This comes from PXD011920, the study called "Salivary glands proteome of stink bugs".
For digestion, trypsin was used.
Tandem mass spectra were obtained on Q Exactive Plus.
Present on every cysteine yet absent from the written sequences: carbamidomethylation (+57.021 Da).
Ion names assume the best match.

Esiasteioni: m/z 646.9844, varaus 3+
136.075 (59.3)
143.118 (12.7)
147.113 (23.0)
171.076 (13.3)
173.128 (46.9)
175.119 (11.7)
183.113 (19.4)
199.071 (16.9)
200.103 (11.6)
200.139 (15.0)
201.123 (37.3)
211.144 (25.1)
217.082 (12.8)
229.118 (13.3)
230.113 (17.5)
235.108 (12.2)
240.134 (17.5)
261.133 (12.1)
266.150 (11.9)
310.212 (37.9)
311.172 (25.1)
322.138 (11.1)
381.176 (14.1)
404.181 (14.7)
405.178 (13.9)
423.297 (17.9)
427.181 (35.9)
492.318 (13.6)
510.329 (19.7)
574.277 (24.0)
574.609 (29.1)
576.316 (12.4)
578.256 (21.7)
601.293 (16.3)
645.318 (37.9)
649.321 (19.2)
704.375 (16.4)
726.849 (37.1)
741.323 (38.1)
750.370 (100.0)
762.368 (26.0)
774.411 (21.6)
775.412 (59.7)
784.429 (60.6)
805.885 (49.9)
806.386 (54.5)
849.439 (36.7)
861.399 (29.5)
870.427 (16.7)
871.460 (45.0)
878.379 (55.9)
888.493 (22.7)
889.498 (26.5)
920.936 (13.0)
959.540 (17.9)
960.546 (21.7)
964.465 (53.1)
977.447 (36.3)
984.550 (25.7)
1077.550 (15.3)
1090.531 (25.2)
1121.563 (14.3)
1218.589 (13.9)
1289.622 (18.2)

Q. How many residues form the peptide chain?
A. Its length is 17 residues.

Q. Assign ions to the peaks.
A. 147.113 y1 +K, 578.256 y5, 741.323 y6 +Y, 878.379 y7 +H, 977.447 y8 +V, 1090.531 y9 +I, 1218.589 y10 +Q, 1289.622 y11 +A, 645.318 y11^2, 726.849 y12^2 +Y, 762.368 y13^2 +A, 805.885 y14^2 +S, 201.123 b2 +VT, 601.293 y10-NH3^2, 861.399 y15-NH3^2, 183.113 b2-H2O, 311.172 b3-H2O, 173.128 a2, 322.138 internal SAY, 136.075 Y immonium, 806.386 y14^2 iso1

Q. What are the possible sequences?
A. VTQSAYAQIVHYGMNEK (confidence 99%)

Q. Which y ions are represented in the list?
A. y1, y5, y6, y7, y8, y9, y10, y11, y12, y13 and y14.

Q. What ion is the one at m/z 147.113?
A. The peak at m/z 147.113 is assigned to y1, which represents the last residue (K), charge 1+.

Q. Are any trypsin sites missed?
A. It has none.

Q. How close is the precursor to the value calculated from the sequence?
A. Against the calculated m/z of 646.9841, the error is +0.4 ppm.